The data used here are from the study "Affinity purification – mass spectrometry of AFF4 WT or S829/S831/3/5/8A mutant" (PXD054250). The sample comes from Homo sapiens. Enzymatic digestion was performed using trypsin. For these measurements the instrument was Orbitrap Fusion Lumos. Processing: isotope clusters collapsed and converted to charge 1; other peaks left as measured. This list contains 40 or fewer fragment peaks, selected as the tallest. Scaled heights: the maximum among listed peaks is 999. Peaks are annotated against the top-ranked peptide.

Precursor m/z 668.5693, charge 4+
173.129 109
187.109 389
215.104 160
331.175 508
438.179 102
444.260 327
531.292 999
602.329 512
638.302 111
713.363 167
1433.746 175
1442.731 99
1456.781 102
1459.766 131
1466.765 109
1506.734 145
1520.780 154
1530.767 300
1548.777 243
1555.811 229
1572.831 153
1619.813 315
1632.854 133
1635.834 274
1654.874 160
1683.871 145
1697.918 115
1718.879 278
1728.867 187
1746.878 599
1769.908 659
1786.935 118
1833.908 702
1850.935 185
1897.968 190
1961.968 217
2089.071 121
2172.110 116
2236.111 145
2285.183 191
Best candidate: not identified